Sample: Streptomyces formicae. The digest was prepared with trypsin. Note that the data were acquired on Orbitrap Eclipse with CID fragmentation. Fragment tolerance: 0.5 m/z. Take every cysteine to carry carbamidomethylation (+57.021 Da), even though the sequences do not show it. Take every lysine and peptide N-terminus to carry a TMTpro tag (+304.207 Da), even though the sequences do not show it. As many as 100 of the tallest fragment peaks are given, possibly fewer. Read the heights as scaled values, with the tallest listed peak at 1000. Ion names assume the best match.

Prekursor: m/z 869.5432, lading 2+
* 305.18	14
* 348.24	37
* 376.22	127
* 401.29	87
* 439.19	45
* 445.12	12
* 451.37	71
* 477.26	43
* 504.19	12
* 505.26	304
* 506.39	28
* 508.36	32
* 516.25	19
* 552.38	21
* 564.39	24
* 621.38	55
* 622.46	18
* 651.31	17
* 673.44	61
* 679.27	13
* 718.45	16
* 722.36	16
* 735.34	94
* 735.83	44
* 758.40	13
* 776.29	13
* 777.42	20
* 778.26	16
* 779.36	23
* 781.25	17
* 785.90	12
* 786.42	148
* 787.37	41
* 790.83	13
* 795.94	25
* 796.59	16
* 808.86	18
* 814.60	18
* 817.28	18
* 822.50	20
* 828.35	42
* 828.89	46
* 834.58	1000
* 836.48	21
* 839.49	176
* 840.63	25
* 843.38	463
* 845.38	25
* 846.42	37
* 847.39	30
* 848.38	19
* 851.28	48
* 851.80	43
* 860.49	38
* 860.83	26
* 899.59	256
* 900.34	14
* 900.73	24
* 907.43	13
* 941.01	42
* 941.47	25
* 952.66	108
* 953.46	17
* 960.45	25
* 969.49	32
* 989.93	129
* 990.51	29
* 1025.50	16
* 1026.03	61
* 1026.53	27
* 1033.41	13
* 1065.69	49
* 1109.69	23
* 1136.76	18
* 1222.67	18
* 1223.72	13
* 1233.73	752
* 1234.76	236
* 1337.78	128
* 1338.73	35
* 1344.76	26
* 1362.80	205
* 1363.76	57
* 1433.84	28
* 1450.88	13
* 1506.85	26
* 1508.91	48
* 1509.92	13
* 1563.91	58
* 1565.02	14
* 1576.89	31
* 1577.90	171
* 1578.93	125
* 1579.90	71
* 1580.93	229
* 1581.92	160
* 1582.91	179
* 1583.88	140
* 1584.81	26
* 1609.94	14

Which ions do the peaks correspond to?
401.29 -> y3; 516.25 -> y4; 839.49 -> y7; 952.66 -> y8; 1065.69 -> y9; 1233.73 -> y11; 1362.80 -> y12; 376.22 -> b1; 505.26 -> b2; 673.44 -> b4; 786.42 -> b5; 899.59 -> b6; 1109.69 -> b8; 1337.78 -> b10; 1450.88 -> b11; 1563.91 -> b12; 1344.76 -> y12-H2O; 1433.84 -> b11-NH3; 348.24 -> a1; 477.26 -> a2; 860.49 -> precursor-H2O++; 506.39 -> b2 isotope; 787.37 -> b5 isotope; 840.63 -> y7 isotope; 953.46 -> y8 isotope; 1234.76 -> y11 isotope; 1338.73 -> b10 isotope; 1363.76 -> y12 isotope; 1565.02 -> b12 isotope

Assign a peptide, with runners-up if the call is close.
AEPALLPLLDLIR
Match confidence: 99%

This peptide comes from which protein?
Glycerophosphoryl diester phosphodiesterase (KY5_1161, A0A291Q386), residues 116 to 128.

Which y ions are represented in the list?
y3, y4, y7, y8, y9, y11 and y12.

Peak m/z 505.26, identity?
The signal at m/z 505.26 is annotated b2: the first 2 residues (AE), charge 1+.

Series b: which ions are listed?
b1, b2, b4, b5, b6, b8, b10, b11 and b12.